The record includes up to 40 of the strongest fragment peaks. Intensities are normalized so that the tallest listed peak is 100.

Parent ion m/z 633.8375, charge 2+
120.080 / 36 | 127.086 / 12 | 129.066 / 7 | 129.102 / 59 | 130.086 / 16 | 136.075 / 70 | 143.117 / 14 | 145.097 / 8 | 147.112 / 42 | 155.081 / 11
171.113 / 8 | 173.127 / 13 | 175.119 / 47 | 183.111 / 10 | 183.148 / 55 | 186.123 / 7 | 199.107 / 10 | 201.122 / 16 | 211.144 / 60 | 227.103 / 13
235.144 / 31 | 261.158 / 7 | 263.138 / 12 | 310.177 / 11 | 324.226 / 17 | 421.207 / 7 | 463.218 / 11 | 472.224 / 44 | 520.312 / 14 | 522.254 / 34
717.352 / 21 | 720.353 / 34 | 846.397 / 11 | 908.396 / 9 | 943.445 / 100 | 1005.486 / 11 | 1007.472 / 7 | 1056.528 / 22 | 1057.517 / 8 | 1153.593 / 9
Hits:
#1 IPLPETETPNR 99%
Modified residues: none
Calculated mass: 1265.6616 Da
Mass error: -0.9 ppm
Share of listed intensity explained: 46%
Cleavages seen: 6 of 10
Observed mass: 1265.660 Da
Stretches of unproven order: T6-N10
Peak labels: 171.113 internal-TP-CO; 175.119 y1+; 183.148 a2+; 199.107 internal-TP; 211.144 b2+; 227.103 internal-PE; 324.226 b3+; 463.218 y8-H2O++; 472.224 y8++; 717.352 y6+; 846.397 y7+; 943.445 y8+; 1056.528 y9+; 1153.593 y10+

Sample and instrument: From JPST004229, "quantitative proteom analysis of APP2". Sampled organism(s): Arabidopsis thaliana. The peptides come from proteins digested with trypsin. Run on Orbitrap Exploris 480, fragmented with HCD.